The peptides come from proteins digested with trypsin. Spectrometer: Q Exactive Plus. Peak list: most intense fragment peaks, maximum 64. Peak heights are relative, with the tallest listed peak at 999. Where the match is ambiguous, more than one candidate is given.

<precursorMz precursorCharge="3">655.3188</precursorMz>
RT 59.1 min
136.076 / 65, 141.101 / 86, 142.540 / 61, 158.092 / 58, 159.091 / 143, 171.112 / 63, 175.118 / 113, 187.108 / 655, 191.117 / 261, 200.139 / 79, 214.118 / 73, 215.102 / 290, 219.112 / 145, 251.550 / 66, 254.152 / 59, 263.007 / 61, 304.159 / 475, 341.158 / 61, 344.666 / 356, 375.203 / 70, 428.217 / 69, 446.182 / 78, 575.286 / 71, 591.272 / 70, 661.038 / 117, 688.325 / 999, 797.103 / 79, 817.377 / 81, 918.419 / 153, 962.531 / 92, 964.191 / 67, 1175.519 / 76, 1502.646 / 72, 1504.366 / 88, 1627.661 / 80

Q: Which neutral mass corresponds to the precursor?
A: 1962.935 Da, the result of (m/z minus 1.00728) times 3.

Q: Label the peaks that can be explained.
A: 175.118 [y1 +R], 304.159 [y2 +E], 591.272 [y5 +TAD], 688.325 [y6 +P], 344.666 [y6 2+], 817.377 [y7 +E], 918.419 [y8 +T], 1175.519 [y10 +WA], 215.102 [b2 +DV], 428.217 [b4 +VN], 575.286 [b5 +F], 158.092 [y1-NH3], 187.108 [a2], 214.118 [int(VN)], 375.203 [int(NFL)], 159.091 [Imm-W]

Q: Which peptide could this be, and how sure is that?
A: DVVNFLTWATEPTADER [almost certain]